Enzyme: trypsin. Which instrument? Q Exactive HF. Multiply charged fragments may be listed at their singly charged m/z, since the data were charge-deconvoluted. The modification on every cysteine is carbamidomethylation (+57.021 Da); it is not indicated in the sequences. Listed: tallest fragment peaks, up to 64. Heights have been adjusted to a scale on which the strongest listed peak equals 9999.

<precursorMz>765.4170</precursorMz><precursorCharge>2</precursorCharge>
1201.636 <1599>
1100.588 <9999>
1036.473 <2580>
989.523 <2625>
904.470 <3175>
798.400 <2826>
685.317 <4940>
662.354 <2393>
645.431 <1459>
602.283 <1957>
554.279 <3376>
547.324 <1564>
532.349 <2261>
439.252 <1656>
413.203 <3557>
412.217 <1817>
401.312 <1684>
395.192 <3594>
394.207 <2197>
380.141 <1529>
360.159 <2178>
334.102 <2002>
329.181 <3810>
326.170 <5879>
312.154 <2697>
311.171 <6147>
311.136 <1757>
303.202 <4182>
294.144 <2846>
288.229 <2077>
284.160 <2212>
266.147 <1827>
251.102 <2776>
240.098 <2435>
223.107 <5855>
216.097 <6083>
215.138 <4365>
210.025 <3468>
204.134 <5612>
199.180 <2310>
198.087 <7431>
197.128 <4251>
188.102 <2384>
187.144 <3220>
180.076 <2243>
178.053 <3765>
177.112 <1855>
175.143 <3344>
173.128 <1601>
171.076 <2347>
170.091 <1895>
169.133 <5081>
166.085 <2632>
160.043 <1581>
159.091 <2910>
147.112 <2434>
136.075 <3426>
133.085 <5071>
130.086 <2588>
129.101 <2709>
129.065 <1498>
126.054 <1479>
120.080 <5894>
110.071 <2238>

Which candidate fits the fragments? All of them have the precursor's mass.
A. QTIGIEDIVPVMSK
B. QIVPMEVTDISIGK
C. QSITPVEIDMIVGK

Option C. Counting the matched b and y ions gives 1 for A, 2 for B and 10 for C.

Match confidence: confident
Assigned peaks: 129.101 (y1-H2O), 130.086 (y1-NH3), 147.112 (y1), 188.102 (a2), 198.087 (b2-H2O), 204.134 (y2), 216.097 (b2), 303.202 (y3), 311.171 (b3-H2O), 312.154 (b3-NH3), 326.170 (internal PVE), 329.181 (b3), 360.159 (internal IDM), 412.217 (b4-H2O), 413.203 (b4-NH3), 439.252 (internal PVEI), 547.324 (y5), 554.279 (internal PVEID), 662.354 (y6), 685.317 (internal PVEIDM), 904.470 (y8), 1100.588 (y10), 1201.636 (y11)